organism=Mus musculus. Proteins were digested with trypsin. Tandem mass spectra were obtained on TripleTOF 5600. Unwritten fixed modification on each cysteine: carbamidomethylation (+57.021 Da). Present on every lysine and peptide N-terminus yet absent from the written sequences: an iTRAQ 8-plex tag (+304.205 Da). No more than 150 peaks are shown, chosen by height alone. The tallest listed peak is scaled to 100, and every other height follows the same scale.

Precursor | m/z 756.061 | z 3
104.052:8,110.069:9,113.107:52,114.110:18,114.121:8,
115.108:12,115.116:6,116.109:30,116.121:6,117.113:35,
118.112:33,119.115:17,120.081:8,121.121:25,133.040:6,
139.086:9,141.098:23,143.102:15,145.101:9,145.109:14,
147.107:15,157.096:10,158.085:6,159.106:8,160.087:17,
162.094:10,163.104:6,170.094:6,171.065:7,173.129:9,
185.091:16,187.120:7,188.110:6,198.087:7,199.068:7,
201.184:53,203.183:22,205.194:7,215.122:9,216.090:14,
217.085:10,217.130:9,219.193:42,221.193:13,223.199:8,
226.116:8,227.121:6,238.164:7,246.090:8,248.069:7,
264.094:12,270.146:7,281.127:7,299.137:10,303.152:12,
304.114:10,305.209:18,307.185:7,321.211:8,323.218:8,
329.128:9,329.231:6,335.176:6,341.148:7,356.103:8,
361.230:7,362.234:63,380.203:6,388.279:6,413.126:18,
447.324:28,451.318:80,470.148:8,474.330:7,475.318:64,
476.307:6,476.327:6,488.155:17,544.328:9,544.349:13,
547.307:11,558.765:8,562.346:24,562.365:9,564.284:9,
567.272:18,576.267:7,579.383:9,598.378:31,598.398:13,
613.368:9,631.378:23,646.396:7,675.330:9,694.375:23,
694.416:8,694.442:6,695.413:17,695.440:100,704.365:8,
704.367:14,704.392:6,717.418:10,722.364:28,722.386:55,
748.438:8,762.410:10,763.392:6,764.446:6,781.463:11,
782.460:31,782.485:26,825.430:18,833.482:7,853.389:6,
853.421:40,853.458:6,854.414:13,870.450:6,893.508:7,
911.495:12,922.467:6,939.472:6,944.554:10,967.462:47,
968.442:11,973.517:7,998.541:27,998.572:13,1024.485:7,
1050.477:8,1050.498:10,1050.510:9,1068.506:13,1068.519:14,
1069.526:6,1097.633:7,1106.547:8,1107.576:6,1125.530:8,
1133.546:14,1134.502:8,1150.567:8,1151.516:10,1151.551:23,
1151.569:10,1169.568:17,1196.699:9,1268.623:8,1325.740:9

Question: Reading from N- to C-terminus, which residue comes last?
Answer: Lysine, symbol K.

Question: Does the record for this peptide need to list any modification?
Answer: No, nothing to report.

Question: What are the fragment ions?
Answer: 695.44 is y3, 451.32 is y1, 475.32 is b2, 362.23 is b1, 722.39 is b4, 113.11 is reporter, 967.46 is b6, 853.42 is b5, 117.11 is reporter, 118.11 is reporter, 598.38 is y2, 782.46 is y4, 116.11 is reporter, 447.32 is a2, 998.54 is y6, 121.12 is reporter, 562.35 is b3, 1151.55 is b8-H2O, 825.43 is a5, 114.11 is reporter, 119.12 is reporter, 1169.57 is b8, 185.09 is internal SP, 704.37 is b4-H2O, 544.35 is b3-H2O, 1068.51 is b7, 115.11 is reporter, 911.50 is y5, 157.10 is internal SP-CO, 1050.50 is b7-H2O, 304.11 is internal SES, 246.09 is internal MN, 1268.62 is b9, 104.05 is Imm-M, 114.12 is reporter, 893.51 is y5-H2O, 248.07 is internal SC, 1097.63 is y7, 764.45 is y4-H2O, 115.12 is reporter, 939.47 is a6, 116.12 is reporter

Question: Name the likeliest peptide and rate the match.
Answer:
- GISCMNTTVSESPFK (0.99)